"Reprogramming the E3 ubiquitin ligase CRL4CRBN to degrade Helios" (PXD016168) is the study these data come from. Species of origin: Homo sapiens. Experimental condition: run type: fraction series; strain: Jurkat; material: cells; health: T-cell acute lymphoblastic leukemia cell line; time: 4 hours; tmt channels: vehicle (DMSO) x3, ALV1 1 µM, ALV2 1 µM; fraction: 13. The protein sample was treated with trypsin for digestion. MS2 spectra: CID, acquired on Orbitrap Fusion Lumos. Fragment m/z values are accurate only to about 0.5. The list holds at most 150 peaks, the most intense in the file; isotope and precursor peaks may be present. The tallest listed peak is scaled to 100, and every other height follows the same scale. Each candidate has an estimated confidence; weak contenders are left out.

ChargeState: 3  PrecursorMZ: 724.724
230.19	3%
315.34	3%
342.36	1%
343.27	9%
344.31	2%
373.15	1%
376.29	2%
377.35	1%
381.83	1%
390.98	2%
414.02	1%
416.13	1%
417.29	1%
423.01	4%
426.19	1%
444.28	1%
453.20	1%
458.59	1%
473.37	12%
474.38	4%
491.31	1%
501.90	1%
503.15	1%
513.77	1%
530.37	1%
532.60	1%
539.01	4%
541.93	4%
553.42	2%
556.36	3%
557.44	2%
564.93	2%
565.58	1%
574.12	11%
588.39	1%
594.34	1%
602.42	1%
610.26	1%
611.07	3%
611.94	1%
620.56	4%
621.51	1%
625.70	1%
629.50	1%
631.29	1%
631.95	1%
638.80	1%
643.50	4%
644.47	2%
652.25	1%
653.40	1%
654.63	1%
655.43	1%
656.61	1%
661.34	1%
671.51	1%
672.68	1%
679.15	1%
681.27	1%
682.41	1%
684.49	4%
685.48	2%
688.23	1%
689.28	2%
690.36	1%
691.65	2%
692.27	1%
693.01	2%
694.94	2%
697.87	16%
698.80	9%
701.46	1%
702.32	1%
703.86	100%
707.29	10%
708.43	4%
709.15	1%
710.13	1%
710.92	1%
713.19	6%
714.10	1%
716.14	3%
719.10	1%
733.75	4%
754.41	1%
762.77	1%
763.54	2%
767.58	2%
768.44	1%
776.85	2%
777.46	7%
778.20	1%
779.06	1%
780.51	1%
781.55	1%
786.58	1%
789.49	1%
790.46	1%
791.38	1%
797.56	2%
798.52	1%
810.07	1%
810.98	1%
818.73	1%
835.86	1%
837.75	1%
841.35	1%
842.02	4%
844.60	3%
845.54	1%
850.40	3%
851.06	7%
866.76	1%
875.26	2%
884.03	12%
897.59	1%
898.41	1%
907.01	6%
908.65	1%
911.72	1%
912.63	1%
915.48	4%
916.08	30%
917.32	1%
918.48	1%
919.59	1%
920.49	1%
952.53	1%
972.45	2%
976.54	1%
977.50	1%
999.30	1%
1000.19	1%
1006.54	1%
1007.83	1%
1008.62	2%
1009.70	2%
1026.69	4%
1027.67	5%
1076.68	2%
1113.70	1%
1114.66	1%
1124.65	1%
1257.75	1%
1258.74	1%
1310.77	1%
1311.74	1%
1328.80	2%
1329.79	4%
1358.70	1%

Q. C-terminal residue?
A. K (lysine).

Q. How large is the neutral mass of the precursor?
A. It is 2171.150 Da, since (m/z − 1.00728) × 3 gives that value.

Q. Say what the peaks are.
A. a1 = 315.34 | b1 = 343.27 | y1 = 376.29 | y1 13C = 377.35 | y2 = 473.37 | y2 13C = 474.38 | y9²⁺ = 574.12 | b4 = 684.49 | b4 13C = 685.48 | y4 = 707.29 | y4 13C = 708.43 | b12²⁺ = 733.75 | y5 = 844.60 | y5 13C = 845.54 | b14²⁺ = 850.40 | b7-NH3 = 1009.70 | b7 = 1026.69 | b11 = 1328.80

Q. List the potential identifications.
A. (tmt)-IPLMLNDSGSAHSM(ox)PK(tmt) - 99%

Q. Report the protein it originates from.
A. Heat shock factor protein 1 (HSF1, Q00613), residues 209 to 224.

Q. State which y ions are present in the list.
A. y1, y2, y4, y5 and y9.